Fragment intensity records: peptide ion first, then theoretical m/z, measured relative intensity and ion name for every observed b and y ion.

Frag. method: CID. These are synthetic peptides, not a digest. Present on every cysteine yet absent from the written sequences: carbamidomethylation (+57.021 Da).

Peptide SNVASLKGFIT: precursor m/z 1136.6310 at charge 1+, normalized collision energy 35
m/z: 459.2198 | I: 30 b(5)
m/z: 565.3344 | I: 170 y(5)
m/z: 572.3038 | I: 170 b(6)
m/z: 678.4185 | I: 50 y(6)
m/z: 700.3988 | I: 60 b(7)
m/z: 757.4203 | I: 170 b(8)
m/z: 765.4505 | I: 80 y(7)
m/z: 836.4876 | I: 50 y(8)
m/z: 904.4887 | I: 579 b(9)
m/z: 935.5560 | I: 20 y(9)
m/z: 1017.5728 | I: 999 b(10)

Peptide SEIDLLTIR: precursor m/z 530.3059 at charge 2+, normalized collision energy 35
m/z: 175.1190 | I: 50 y(1)
m/z: 217.0819 | I: 430 b(2)
m/z: 288.2030 | I: 140 y(2)
m/z: 330.1660 | I: 150 b(3)
m/z: 389.2507 | I: 569 y(3)
m/z: 422.2686 | I: 160 y(7)++
m/z: 445.1929 | I: 130 b(4)
m/z: 486.7899 | I: 10 y(8)++
m/z: 502.3347 | I: 500 y(4)
m/z: 558.2770 | I: 250 b(5)
m/z: 615.4188 | I: 200 y(5)
m/z: 671.3610 | I: 330 b(6)
m/z: 730.4457 | I: 669 y(6)
m/z: 772.4087 | I: 110 b(7)
m/z: 843.5298 | I: 999 y(7)
m/z: 885.4928 | I: 40 b(8)

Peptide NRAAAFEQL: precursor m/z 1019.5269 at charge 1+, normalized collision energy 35
m/z: 342.1884 | I: 10 b(3)
m/z: 413.2256 | I: 20 b(4)
m/z: 484.2627 | I: 50 b(5)
m/z: 536.2715 | I: 30 y(4)
m/z: 607.3086 | I: 10 y(5)
m/z: 631.3311 | I: 110 b(6)
m/z: 678.3457 | I: 20 y(6)
m/z: 749.3828 | I: 10 y(7)
m/z: 760.3737 | I: 999 b(7)
m/z: 888.4323 | I: 320 b(8)
m/z: 905.4839 | I: 150 y(8)

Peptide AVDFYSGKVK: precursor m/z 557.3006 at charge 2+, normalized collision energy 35
m/z: 171.1128 | I: 90 b(2)
m/z: 246.1812 | I: 40 y(2)
m/z: 286.1397 | I: 240 b(3)
m/z: 341.2001 | I: 100 y(6)++
m/z: 374.2762 | I: 20 y(3)
m/z: 414.7343 | I: 130 y(7)++
m/z: 431.2976 | I: 120 y(4)
m/z: 433.2082 | I: 60 b(4)
m/z: 434.7136 | I: 10 b(8)++
m/z: 472.2478 | I: 999 y(8)++
m/z: 484.2478 | I: 10 b(9)++
m/z: 518.3297 | I: 400 y(5)
m/z: 521.7820 | I: 220 y(9)++
m/z: 596.2715 | I: 60 b(5)
m/z: 681.3930 | I: 619 y(6)
m/z: 683.3035 | I: 50 b(6)
m/z: 740.3250 | I: 20 b(7)
m/z: 828.4614 | I: 380 y(7)
m/z: 868.4199 | I: 50 b(8)
m/z: 943.4883 | I: 879 y(8)
m/z: 967.4883 | I: 180 b(9)

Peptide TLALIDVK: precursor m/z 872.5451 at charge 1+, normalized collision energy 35
m/z: 246.1812 | I: 60 y(2)
m/z: 286.1761 | I: 370 b(3)
m/z: 361.2082 | I: 460 y(3)
m/z: 399.2602 | I: 619 b(4)
m/z: 474.2922 | I: 380 y(4)
m/z: 512.3442 | I: 400 b(5)
m/z: 587.3763 | I: 460 y(5)
m/z: 627.3712 | I: 999 b(6)
m/z: 658.4134 | I: 619 y(6)
m/z: 726.4396 | I: 609 b(7)
m/z: 771.4974 | I: 60 y(7)

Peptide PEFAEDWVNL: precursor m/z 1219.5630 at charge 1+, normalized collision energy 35
m/z: 374.1711 | I: 60 b(3)
m/z: 445.2082 | I: 30 b(4)
m/z: 531.2925 | I: 20 y(4)
m/z: 574.2507 | I: 240 b(5)
m/z: 689.2777 | I: 400 b(6)
m/z: 775.3621 | I: 30 y(6)
m/z: 846.3992 | I: 10 y(7)
m/z: 875.3570 | I: 460 b(7)
m/z: 974.4254 | I: 999 b(8)
m/z: 993.4677 | I: 50 y(8)
m/z: 1088.4684 | I: 380 b(9)
m/z: 1122.5103 | I: 10 y(9)

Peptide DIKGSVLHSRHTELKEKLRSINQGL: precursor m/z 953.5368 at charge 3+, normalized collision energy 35
m/z: 357.2133 | I: 10 b(3)
m/z: 414.2347 | I: 30 b(4)
m/z: 431.2249 | I: 40 y(4)
m/z: 501.2667 | I: 10 b(5)
m/z: 544.3090 | I: 10 y(5)
m/z: 547.3093 | I: 10 b(10)++
m/z: 600.3351 | I: 30 b(6)
m/z: 615.8387 | I: 20 b(11)++
m/z: 631.3409 | I: 30 y(6)
m/z: 643.3830 | I: 40 y(11)++
m/z: 666.3625 | I: 30 b(12)++
m/z: 699.9250 | I: 50 y(12)++
m/z: 713.4192 | I: 50 b(7)
m/z: 730.8839 | I: 190 b(13)++
m/z: 764.4463 | I: 30 y(13)++
m/z: 787.4421 | I: 330 y(7)
m/z: 814.9702 | I: 100 y(14)++
m/z: 850.4781 | I: 120 b(8)
m/z: 851.4734 | I: 370 b(15)++
m/z: 883.4996 | I: 110 y(15)++
m/z: 900.5261 | I: 250 y(8)
m/z: 915.9947 | I: 999 b(16)++
m/z: 937.5101 | I: 60 b(9)
m/z: 961.5502 | I: 30 y(16)++
m/z: 980.0422 | I: 110 b(17)++
m/z: 1005.0662 | I: 210 y(17)++
m/z: 1028.6211 | I: 280 y(9)
m/z: 1036.5842 | I: 140 b(18)++
m/z: 1073.5956 | I: 380 y(18)++
m/z: 1093.6113 | I: 90 b(10)
m/z: 1114.6348 | I: 190 b(19)++
m/z: 1130.1377 | I: 390 y(19)++
m/z: 1157.6637 | I: 420 y(10)
m/z: 1179.6719 | I: 150 y(20)++
m/z: 1214.6927 | I: 350 b(21)++
m/z: 1223.1879 | I: 240 y(21)++
m/z: 1230.6702 | I: 40 b(11)
m/z: 1251.6986 | I: 959 y(22)++
m/z: 1271.7142 | I: 170 b(22)++
m/z: 1285.7587 | I: 120 y(11)
m/z: 1315.7461 | I: 160 y(23)++
m/z: 1335.7435 | I: 10 b(23)++
m/z: 1364.2543 | I: 20 b(24)++
m/z: 1398.8428 | I: 90 y(12)
m/z: 1460.7605 | I: 50 b(13)
m/z: 1527.8854 | I: 30 y(13)
m/z: 1573.8445 | I: 10 b(14)
m/z: 1628.9330 | I: 20 y(14)
m/z: 1765.9919 | I: 10 y(15)

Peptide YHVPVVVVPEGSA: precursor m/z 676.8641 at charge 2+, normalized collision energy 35
m/z: 301.1295 | I: 20 b(2)
m/z: 400.1979 | I: 60 b(3)
m/z: 460.2038 | I: 819 y(5)
m/z: 559.2722 | I: 380 y(6)
m/z: 560.3135 | I: 90 b(10)++
m/z: 588.8242 | I: 50 b(11)++
m/z: 596.3191 | I: 80 b(5)
m/z: 632.3402 | I: 140 b(12)++
m/z: 658.3406 | I: 130 y(7)
m/z: 695.3875 | I: 90 b(6)
m/z: 757.4091 | I: 60 y(8)
m/z: 794.4559 | I: 400 b(7)
m/z: 856.4775 | I: 20 y(9)
m/z: 893.5244 | I: 999 b(8)
m/z: 953.5302 | I: 40 y(10)
m/z: 1119.6198 | I: 30 b(10)
m/z: 1176.6411 | I: 20 b(11)

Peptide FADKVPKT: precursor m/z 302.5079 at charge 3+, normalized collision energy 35
m/z: 120.0655 | I: 375 y(1)
m/z: 173.1103 | I: 111 y(3)++
m/z: 219.1128 | I: 153 b(2)
m/z: 222.6445 | I: 194 y(4)++
m/z: 231.6210 | I: 28 b(4)++
m/z: 248.1605 | I: 14 y(2)
m/z: 281.1552 | I: 333 b(5)++
m/z: 286.6920 | I: 83 y(5)++
m/z: 334.1397 | I: 42 b(3)
m/z: 344.2054 | I: 389 y(6)++
m/z: 345.2133 | I: 999 y(3)
m/z: 379.7240 | I: 902 y(7)++
m/z: 393.7291 | I: 14 b(7)++
m/z: 444.2816 | I: 55 y(4)
m/z: 462.2347 | I: 153 b(4)
m/z: 561.3031 | I: 14 b(5)

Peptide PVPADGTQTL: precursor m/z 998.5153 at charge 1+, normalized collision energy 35
m/z: 480.2453 | I: 60 b(5)
m/z: 634.3043 | I: 20 y(6)
m/z: 638.3144 | I: 20 b(7)
m/z: 766.3730 | I: 80 b(8)
m/z: 802.3941 | I: 999 y(8)
m/z: 867.4207 | I: 60 b(9)

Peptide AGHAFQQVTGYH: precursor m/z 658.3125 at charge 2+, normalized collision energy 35
m/z: 266.1248 | I: 120 b(3)
m/z: 319.1401 | I: 30 y(2)
m/z: 337.1619 | I: 140 b(4)
m/z: 370.6774 | I: 20 b(7)++
m/z: 376.1616 | I: 90 y(3)
m/z: 470.7354 | I: 10 b(9)++
m/z: 477.2092 | I: 230 y(4)
m/z: 484.2303 | I: 170 b(5)
m/z: 490.2352 | I: 10 y(8)++
m/z: 499.2462 | I: 10 b(10)++
m/z: 525.7538 | I: 30 y(9)++
m/z: 576.2776 | I: 120 y(5)
m/z: 580.7778 | I: 30 b(11)++
m/z: 594.2833 | I: 999 y(10)++
m/z: 612.2889 | I: 120 b(6)
m/z: 622.7940 | I: 80 y(11)++
m/z: 704.3362 | I: 80 y(6)
m/z: 740.3475 | I: 100 b(7)
m/z: 832.3948 | I: 120 y(7)
m/z: 839.4158 | I: 200 b(8)
m/z: 940.4636 | I: 110 b(9)
m/z: 979.4632 | I: 410 y(8)
m/z: 997.4850 | I: 50 b(10)
m/z: 1050.5004 | I: 280 y(9)
m/z: 1160.5483 | I: 240 b(11)